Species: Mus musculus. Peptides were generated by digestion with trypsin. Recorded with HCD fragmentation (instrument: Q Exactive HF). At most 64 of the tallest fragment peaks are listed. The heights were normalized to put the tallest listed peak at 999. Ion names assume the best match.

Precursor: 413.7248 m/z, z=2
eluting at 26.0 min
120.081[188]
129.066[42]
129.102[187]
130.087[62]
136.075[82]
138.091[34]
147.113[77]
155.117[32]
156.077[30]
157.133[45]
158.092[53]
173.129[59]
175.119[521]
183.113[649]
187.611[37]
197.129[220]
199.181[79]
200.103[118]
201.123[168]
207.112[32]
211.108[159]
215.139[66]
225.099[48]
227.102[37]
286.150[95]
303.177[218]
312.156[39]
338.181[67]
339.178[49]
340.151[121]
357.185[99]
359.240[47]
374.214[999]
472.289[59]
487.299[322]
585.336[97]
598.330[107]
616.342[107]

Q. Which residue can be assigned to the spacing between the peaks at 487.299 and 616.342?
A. The match is glutamate (E): gap 129.043, residue mass 129.043.

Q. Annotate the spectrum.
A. {"175.12": "y1 +R", "303.18": "y2 +Q", "374.21": "y3 +A", "487.30": "y4 +I", "616.34": "y5 +E", "211.11": "b2 +(-17.03)-QV", "340.15": "b3 +E", "158.09": "y1-17", "286.15": "y2-17", "357.19": "y3-17", "598.33": "y5-18", "183.11": "a2", "312.16": "a3", "200.10": "internal AQ"}

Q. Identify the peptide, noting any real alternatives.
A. (-17.03)-QVEIAQR, 0.99

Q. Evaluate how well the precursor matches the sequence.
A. By calculation the m/z is 413.7245, which means an error of +0.7 ppm.

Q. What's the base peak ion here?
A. m/z 374.214 is y3: the last 3 residues (AQR), charge 1+.